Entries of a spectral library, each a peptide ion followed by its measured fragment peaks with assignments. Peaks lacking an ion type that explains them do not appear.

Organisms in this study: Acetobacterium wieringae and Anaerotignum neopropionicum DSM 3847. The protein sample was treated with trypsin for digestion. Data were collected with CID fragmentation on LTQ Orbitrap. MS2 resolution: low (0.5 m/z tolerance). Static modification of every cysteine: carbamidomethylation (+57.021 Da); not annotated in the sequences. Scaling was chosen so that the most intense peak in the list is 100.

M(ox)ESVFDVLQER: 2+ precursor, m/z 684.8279
(259.10 14)(b2-H2O) (277.11 18)(b2) (304.27 8)(y2) (346.21 11)(b3-H2O)
(364.22 10)(b3) (414.19 12)(y3-H2O) (432.35 34)(y3) (445.15 22)(b4-H2O)
(463.31 5)(b4) (527.23 8)(y4-H2O) (545.42 43)(y4) (592.18 4)(b5-H2O)
(644.39 22)(y5) (675.71 50)(parent-H2O 2+) (725.40 8)(b6) (759.39 46)(y6)
(824.24 31)(b7) (906.44 100)(y7) (937.31 13)(b8) (1005.52 27)(y8)
(1065.40 7)(b9) (1074.67 7)(y9-H2O) (1092.55 41)(y9)
Match probability: 99%